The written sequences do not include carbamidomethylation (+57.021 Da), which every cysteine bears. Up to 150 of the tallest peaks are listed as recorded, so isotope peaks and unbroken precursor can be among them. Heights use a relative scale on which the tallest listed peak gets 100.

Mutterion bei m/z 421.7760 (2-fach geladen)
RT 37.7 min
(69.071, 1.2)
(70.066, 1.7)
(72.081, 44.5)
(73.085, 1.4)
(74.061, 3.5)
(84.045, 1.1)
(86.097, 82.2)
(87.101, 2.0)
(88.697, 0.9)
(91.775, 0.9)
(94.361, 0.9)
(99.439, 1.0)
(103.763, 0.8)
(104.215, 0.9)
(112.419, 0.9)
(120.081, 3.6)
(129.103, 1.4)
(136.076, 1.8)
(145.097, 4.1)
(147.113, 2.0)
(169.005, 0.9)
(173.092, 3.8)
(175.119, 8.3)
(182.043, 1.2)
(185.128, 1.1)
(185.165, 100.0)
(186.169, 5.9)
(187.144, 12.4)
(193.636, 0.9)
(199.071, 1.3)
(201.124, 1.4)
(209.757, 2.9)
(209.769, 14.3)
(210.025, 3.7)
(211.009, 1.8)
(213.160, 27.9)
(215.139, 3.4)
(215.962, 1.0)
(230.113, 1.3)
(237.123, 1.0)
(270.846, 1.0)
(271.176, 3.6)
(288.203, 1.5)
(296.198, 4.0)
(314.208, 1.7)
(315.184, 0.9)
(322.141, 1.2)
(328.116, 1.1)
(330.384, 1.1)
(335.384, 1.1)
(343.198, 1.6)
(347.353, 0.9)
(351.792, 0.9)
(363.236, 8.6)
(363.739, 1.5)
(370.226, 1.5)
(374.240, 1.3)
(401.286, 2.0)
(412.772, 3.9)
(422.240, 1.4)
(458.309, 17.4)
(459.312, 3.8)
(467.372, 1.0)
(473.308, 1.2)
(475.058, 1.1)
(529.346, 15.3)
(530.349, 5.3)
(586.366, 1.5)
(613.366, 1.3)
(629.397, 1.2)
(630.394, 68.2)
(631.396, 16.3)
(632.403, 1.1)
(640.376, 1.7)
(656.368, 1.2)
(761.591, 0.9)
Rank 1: VITAGLLR, 99%
Chemical formula: C38H71N11O10 | Calculated mass: 841.5385 Da | Precursor mass error: -1.3 ppm | Intensity explained: 86% | Bonds covered: 6 of 7 | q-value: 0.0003 | Protein: Sll1053 protein (sll1053, P72647) | Observed mass: 841.537 Da | Residues the ladder does not order: V1-I2
Fragment matches:
  72.081 Imm-V
  73.085 Imm-V isotope
  74.061 Imm-T
  86.097 Imm-L/I
  87.101 Imm-L/I isotope
  145.097 int(TA-CO)
  173.092 int(TA)
  175.119 y1+
  185.165 a2+
  186.169 a2+ isotope
  187.144 int(IT-CO)
  213.160 b2+
  215.139 int(IT)
  230.113 int(TAG)
  271.176 y2-NH3+
  288.203 y2+
  296.198 b3-H2O+
  314.208 b3+
  343.198 int(ITAG)
  363.236 y7-H2O++
  363.739 y7-H2O++ isotope
  401.286 y3+
  412.772 p-H2O++
  458.309 y4+
  459.312 y4+ isotope
  529.346 y5+
  530.349 y5+ isotope
  613.366 y6-NH3+
  630.394 y6+
  631.396 y6+ isotope
  632.403 y6+ 2nd isotope

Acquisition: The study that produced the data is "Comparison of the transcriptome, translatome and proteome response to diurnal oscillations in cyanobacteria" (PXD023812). The sample originates from Synechocystis sp. PCC 6803 substr. GT-I. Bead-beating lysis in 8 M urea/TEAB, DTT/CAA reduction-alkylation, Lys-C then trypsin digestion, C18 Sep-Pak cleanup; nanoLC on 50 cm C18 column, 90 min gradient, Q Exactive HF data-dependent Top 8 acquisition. Sample conditions: strain: PCC 6803 substrain GT-I; material: cells; medium: BG-11; setting: turbidostat photobioreactor, artificial day-night light regime, 7% CO2. The peptides come from proteins digested with trypsin. Tandem mass spectra were obtained on Q Exactive HF by means of HCD fragmentation.